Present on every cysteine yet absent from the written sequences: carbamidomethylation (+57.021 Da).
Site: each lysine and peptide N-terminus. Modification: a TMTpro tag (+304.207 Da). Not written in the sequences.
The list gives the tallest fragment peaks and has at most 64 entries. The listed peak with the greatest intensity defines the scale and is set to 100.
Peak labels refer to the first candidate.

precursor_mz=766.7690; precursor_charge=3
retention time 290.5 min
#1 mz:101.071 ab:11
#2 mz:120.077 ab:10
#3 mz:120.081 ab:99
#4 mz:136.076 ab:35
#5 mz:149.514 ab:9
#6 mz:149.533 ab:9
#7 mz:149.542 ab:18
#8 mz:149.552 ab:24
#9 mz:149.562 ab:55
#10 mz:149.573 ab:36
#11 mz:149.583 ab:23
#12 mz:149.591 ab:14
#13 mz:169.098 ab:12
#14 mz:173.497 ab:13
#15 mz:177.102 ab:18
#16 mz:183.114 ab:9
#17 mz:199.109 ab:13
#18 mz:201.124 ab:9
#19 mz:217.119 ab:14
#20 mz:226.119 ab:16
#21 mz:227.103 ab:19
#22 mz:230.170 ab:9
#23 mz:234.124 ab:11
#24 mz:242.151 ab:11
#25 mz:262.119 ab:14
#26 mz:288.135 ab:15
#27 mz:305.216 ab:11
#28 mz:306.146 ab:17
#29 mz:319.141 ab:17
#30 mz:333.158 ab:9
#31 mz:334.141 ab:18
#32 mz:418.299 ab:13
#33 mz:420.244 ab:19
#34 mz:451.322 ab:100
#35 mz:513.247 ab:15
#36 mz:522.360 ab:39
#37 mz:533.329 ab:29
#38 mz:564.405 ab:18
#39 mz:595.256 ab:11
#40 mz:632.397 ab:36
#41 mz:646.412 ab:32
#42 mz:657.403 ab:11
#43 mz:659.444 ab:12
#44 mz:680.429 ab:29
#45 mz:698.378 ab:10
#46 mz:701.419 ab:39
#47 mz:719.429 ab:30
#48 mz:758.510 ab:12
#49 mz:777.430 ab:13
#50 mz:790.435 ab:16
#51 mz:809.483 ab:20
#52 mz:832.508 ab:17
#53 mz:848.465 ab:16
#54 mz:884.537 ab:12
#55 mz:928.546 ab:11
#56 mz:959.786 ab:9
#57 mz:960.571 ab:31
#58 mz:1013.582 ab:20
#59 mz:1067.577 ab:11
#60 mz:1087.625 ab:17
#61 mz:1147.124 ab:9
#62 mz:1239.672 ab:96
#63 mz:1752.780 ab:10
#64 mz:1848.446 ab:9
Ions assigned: 657.403 = y6 | 884.537 = y8 | 1013.582 = y9 | 1239.672 = y11 | 420.244 = b1 | 533.329 = b2 | 632.397 = b3 | 719.429 = b4 | 832.508 = b5 | 960.571 = b6 | 701.419 = b4-H2O | 101.071 = immonium Q | 305.216 = intact tag
Likeliest peptide: DLVSLQVPEEQVLNAALR - very strong
Modified residues: only the fixed ones
Chemical formula: C95[13C]7H173N25[15N]2O32
Monoisotopic mass: 2297.2916 Da
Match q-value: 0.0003
Protein: Protein phosphatase 1 regulatory subunit 35 (Ppp1r35, Q9D8C8)
Location: 170-187
Stretches of unproven order: P8-E9, Q11-V12, L13-R18

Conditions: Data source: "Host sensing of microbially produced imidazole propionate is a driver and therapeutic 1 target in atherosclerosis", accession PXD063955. The sample originates from Mus musculus. Proteolysis: trypsin. Instrument used: Orbitrap Fusion. Fragmentation used: HCD.